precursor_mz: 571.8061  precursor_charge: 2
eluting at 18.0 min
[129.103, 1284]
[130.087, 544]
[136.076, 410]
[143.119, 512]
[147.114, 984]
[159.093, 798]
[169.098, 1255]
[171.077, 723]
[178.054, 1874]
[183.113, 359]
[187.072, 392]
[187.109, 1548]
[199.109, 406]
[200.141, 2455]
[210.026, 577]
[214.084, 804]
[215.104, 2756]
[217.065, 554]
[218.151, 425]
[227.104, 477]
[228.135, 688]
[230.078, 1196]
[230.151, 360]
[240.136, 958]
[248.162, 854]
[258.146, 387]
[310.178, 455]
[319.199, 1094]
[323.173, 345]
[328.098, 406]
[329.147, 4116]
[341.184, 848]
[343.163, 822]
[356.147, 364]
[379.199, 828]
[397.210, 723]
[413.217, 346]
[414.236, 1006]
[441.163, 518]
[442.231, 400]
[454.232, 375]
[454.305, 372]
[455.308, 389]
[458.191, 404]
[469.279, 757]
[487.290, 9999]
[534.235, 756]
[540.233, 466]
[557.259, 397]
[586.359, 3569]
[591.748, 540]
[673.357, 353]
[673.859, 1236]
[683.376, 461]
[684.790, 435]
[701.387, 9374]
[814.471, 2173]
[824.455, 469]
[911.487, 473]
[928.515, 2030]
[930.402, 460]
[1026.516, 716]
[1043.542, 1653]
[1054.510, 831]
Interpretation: VDNIDVPAATK
How sure: near certain, 99%
Formula: C49H83N13O18
Monoisotopic mass: 1141.5979 Da
Mass error: -0.2 ppm
Matched intensity: 75%
Backbone bonds with an ion: 9 of 10
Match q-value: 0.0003
Source protein: D-3-phosphoglycerate dehydrogenase (serA, Q1PZY1)
Taxon: Kuenenia stuttgartiensis
Peptide ends: one end was not made by the enzyme
Residues whose order the peaks leave open: P7-A8
Ion assignments: 129.10 is y1-H2O; 130.09 is y1-NH3; 147.11 is y1; 169.10 is internal PA; 187.11 is a2; 200.14 is internal NI-CO; 215.10 is b2; 228.14 is internal NI; 230.08 is internal DN; 230.15 is y2-H2O; 240.14 is internal PAA; 248.16 is y2; 319.20 is y3; 329.15 is b3; 341.18 is internal PAAT; 343.16 is internal DNI; 414.24 is a4; 442.23 is b4; 458.19 is internal DNID; 469.28 is y5-H2O; 487.29 is y5; 540.23 is b5-NH3; 557.26 is b5; 586.36 is y6; 683.38 is y7-H2O; 701.39 is y7; 814.47 is y8; 911.49 is y9-NH3; 928.52 is y9; 1026.52 is y10-NH3; 1043.54 is y10

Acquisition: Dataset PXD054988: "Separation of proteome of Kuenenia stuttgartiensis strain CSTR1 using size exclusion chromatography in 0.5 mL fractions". The sample derives from Candidatus Kuenenia stuttgartensis. The sample: run type: fraction series; strain: CSTR1; material: cell extract; extract: size exclusion fraction F17 (0.5 mL); fraction: F17. Protein digestion was performed with trypsin. The fragmentation method was HCD, and the measurements were made on Orbitrap Fusion.